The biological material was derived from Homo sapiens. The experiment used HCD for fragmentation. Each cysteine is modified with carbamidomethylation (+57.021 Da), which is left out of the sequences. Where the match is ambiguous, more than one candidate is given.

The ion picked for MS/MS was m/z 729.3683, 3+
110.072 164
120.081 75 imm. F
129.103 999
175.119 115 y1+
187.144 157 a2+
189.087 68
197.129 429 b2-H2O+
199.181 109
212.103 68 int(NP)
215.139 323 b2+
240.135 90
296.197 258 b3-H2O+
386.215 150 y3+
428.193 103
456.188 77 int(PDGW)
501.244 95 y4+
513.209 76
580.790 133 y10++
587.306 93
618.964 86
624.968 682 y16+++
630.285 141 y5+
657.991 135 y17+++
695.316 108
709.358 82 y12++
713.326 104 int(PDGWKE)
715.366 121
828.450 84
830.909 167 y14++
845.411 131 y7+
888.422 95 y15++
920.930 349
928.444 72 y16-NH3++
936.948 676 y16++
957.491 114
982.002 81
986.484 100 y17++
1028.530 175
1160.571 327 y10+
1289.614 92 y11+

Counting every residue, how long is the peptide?
Peptide length = 19 residues.

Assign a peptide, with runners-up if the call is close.
1) LTVPDGWKEPAFSKEDNPR (confidence 0.99)
Looks chimeric with: SEKPNWDYHAEIQAFGHR, 3+, precursor 729.01. Ions: 587.306 -> y5+ | 715.366 -> y6+ | 828.450 -> y7+ | 957.491 -> y8+ | 1028.530 -> y9+